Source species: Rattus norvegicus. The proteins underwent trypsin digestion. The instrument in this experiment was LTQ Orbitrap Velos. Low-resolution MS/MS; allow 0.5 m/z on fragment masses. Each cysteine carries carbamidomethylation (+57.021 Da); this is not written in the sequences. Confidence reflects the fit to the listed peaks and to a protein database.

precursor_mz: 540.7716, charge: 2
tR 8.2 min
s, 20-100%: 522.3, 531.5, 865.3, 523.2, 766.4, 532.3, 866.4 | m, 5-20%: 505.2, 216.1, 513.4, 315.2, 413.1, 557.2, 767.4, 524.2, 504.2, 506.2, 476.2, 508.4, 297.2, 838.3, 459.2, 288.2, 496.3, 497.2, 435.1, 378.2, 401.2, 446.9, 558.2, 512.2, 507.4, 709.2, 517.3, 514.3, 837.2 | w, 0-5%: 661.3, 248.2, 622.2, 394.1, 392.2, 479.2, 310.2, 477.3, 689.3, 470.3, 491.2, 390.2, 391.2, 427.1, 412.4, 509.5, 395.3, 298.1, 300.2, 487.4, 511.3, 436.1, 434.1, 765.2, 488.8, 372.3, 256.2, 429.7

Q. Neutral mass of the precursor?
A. 1079.529 Da, from (m/z − 1.00728) × 2.

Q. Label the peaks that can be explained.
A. 531.5 prec-H2O++, 865.3 y8, 766.4 y7, 866.4 y8 isotope, 216.1 b2, 315.2 b3, 767.4 y7 isotope, 504.2 y4-NH3, 297.2 b3-H2O, 459.2 b5, 709.2 y6, 622.2 y5, 392.2 y3, 689.3 b7, 372.3 b4

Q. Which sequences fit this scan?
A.
1. SKVGSTENMK	99%

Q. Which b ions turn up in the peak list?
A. b2, b3, b4, b5 and b7.

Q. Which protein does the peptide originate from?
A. Microtubule-associated protein 4 (Map4, Q5M7W5), residues 911 to 920.

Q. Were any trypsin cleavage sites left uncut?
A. 1 (after K2).